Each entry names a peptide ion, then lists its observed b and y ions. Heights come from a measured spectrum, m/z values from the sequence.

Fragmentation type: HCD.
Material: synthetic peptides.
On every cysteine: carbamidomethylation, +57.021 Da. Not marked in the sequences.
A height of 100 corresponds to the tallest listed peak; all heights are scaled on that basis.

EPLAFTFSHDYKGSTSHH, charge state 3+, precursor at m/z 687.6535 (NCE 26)
156.077	66	y1
227.103	4	b2
293.136	3	y2
340.187	3	b3
377.186	5	y7++
380.168	2	y3
411.224	5	b4
458.717	28	y8++
481.215	1	y4
516.231	5	y9++
558.292	2	b5
568.247	3	y5
584.760	12	y10++
625.269	23	y6
628.276	23	y11++
659.340	2	b6
701.810	34	y12++
752.334	100	y13++
825.868	93	y14++
861.387	45	y15++
916.427	6	y8
917.929	23	y16++
953.442	10	b17++
1031.454	5	y9
1145.526	1	b10
1168.513	2	y10
1255.545	2	y11

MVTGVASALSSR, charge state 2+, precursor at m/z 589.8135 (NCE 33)
175.119	3	y1
231.116	36	b2
262.151	2	y2
332.164	10	b3
349.183	8	y3
389.185	12	b4
462.267	9	y4
474.759	2	y10++
488.254	5	b5
533.304	11	y5
559.291	2	b6
620.336	40	y6
691.373	86	y7
790.442	13	y8
830.444	1	b9
847.463	38	y9
917.476	1	b10
948.511	100	y10
1047.579	6	y11

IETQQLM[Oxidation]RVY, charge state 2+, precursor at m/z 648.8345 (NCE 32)
182.081	23	y1
243.134	100	b2
281.150	5	y2
344.182	34	b3
437.251	40	y3
477.247	5	y7++
508.763	14	b8++
584.286	35	y4
600.299	8	b5
697.370	44	y5
825.429	55	y6
953.487	24	y7
1054.535	54	y8
1183.578	15	y9

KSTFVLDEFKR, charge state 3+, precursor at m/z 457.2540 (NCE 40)
175.119	84	y1
216.134	9	b2
225.645	8	y3++
303.214	24	y2
317.182	6	b3
347.680	7	y5++
404.222	6	y6++
450.282	50	y3
453.756	3	y7++
464.250	20	b4
527.290	5	y8++
563.319	22	b5
579.325	78	y4
694.352	100	y5
791.430	4	b7
807.436	80	y6
906.504	34	y7
1053.573	9	y8

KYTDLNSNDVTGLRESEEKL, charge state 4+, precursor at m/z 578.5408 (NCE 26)
132.102	4	y1
260.197	4	y2
292.166	3	b2
368.187	2	b6++
387.875	3	y10+++
389.239	4	y3
393.213	4	b3
411.703	4	b7++
420.898	1	y11+++
445.733	2	y7++
502.275	1	y8++
508.240	21	b4
526.238	6	b9++
526.602	1	b14+++
530.785	24	y9++
564.280	2	y15+++
581.309	100	y10++
621.324	19	b5
630.843	29	y11++
688.357	35	y12++
728.354	4	y19+++
734.357	1	y6
735.367	12	b6
745.378	20	y13++
788.894	15	y14++
789.400	15	b14++
822.399	4	b7
845.916	3	y15++
1051.469	8	b9

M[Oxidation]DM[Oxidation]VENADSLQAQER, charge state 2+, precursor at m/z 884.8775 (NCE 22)
175.119	31	y1
263.070	12	b2
304.162	31	y2
410.105	38	b3
432.220	44	y3
503.257	94	y4
509.173	62	b4
631.316	88	y5
638.216	50	b5
744.400	25	y6
752.259	31	b6
753.846	31	y13++
823.296	38	b7
831.432	50	y7
938.323	25	b8
946.459	94	y8
1017.496	69	y9
1025.355	12	b9
1131.539	88	y10
1138.439	19	b10
1260.582	100	y11
1266.498	31	b11
1337.535	12	b12
1359.650	38	y12
1465.593	6	b13
1594.636	6	b14

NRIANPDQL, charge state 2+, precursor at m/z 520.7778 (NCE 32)
132.102	6	y1
260.160	5	y2
271.151	6	b2
285.161	2	b5++
333.688	2	b6++
384.235	4	b3
391.201	6	b7++
455.272	14	b4
472.240	9	y4
569.315	100	b5
781.395	48	b7
909.454	9	b8

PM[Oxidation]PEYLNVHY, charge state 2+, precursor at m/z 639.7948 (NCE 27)
182.081	6	y1
245.095	100	b2
319.140	22	y2
418.208	4	y3
471.191	3	b4
517.751	14	y8++
532.251	6	y4
549.258	10	b9++
591.268	9	y9++
634.254	2	b5
645.336	5	y5
747.338	3	b6
808.399	8	y6
861.381	5	b7
937.441	2	y7
960.450	9	b8
1034.494	90	y8

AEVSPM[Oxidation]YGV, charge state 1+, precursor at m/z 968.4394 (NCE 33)
175.108	2	y2
201.087	19	b2
300.155	7	b3
338.171	15	y3
387.187	8	b4
484.240	5	b5
485.206	14	y4
582.259	100	y5
631.276	5	b6
669.291	11	y6
794.339	2	b7